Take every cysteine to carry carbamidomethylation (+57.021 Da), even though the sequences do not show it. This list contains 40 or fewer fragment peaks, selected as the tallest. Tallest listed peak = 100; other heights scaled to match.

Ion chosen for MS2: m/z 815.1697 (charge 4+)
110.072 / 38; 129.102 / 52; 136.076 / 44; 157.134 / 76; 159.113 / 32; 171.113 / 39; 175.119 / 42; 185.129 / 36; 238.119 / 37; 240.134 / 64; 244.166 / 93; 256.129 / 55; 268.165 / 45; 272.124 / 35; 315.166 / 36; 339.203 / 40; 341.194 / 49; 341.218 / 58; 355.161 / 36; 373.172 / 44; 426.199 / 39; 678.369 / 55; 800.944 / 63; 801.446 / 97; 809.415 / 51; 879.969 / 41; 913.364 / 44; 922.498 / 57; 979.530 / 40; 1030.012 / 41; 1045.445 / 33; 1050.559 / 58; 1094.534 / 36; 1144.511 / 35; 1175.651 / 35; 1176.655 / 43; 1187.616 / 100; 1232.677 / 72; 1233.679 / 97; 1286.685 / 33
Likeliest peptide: AITAAEAPGAGSGSGGSESVPTGIGPVSTLHSLHGK
Match confidence: 60%
Alternative assignments: other (confidence 40%)
Observed mass: 3256.650 Da
Peak identities: 110.07: immonium H, 129.10: y1-H2O, 157.13: a2, 185.13: b2, 238.12: int. PTG-H2O, 256.13: int. PTG, 268.17: b3-H2O, 272.12: int. AAE, 339.20: b4-H2O, 341.19: y3, 355.16: int. EAPG, 373.17: int. TAAE, 678.37: y6, 800.94: y16 2+, 801.45: y16 2+ 13C, 979.53: y9, 1175.65: y11, 1176.66: y11 13C, 1232.68: y12, 1233.68: y12 13C

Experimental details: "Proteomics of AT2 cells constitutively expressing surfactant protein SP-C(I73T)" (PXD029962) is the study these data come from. The analysed material came from Mus musculus. The proteins had been digested by trypsin. Fragment spectra were generated by HCD and measured on Q Exactive HF.